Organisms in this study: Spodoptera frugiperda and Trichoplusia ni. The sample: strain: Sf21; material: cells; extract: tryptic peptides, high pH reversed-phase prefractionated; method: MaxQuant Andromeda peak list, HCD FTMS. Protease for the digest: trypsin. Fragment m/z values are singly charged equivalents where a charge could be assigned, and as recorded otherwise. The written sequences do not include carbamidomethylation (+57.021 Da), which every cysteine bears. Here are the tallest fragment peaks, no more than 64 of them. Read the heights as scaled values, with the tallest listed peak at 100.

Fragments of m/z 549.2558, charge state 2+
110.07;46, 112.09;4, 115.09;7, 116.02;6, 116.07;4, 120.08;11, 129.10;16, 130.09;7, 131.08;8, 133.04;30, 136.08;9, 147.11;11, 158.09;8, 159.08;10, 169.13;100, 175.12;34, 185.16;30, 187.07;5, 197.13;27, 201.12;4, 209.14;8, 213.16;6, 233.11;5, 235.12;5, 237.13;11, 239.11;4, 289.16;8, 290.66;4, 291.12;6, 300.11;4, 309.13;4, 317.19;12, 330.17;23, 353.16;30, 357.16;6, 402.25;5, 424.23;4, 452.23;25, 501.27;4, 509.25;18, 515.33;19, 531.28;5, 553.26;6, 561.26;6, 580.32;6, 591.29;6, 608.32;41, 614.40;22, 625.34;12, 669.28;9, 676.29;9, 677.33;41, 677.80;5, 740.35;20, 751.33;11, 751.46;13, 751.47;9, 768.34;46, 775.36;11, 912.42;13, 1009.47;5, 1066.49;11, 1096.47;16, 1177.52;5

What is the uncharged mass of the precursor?
The calculation (m/z − 1.00728) × 2 returns 1096.497 Da.

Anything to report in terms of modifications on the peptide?
Modifications to report: none.

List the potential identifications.
NTHVGVCPVD
Estimated probability: 99%
Other contenders: none found

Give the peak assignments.
imm. H (110.07) | imm. C(cam) (133.04) | y2+ (233.11) | y3+ (330.17) | b3+ (353.16) | internal-VCP (357.16) | a4+ (424.23) | b4+ (452.23) | b5+ (509.25) | a6+ (580.32) | b6-NH3+ (591.29) | b6+ (608.32) | a7+ (740.35) | b7+ (768.34)

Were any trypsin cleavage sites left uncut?
No site was missed.

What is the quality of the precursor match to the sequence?
Theory gives m/z 549.2558; the error is then -0.1 ppm.

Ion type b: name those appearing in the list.
b3, b4, b5, b6 and b7.